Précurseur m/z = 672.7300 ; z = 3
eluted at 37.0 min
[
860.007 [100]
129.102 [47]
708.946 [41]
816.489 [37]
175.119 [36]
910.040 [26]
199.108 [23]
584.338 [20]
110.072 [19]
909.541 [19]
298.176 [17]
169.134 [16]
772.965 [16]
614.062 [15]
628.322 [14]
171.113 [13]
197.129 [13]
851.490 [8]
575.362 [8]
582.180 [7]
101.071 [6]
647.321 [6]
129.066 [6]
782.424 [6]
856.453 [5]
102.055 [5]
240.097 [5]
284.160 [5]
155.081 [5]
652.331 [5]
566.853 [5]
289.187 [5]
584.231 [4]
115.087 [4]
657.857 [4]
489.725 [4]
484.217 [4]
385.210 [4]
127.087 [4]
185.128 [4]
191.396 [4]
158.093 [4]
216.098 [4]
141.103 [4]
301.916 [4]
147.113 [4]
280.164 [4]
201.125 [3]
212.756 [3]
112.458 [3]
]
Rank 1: TPVSSQAPVPAKRPIKPSR - highly likely
Modified residues: none | Elemental formula: C89H154N28O25 | Error: +2.1 ppm | From protein: Phosphatidylinositol 3,4,5-trisphosphate 5-phosphatase 1 (INPP5D, Q92835) | Species: Homo sapiens | Observed mass: 2015.168 Da | Residues the ladder does not order: T1-P2, A7-V9, P10-S18
Annotated peaks: 101.071 immonium Q; 158.093 y1-NH3+; 169.134 int PV-CO; 171.113 a2+; 175.119 y1+; 197.129 int PV; 199.108 b2+; 216.098 int SQ; 280.164 b3-H2O+; 284.160 int PVS; 298.176 b3+; 385.210 b4+; 566.853 y10-NH3++; 575.362 y10++; 708.946 y13++; 772.965 y14++; 816.489 y15++; 851.490 y16-NH3++; 860.007 y16++; 909.541 y17++; 910.040 y17++ 13C

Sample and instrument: Derived from Homo sapiens. The digestion used trypsin. Which fragmentation method? HCD.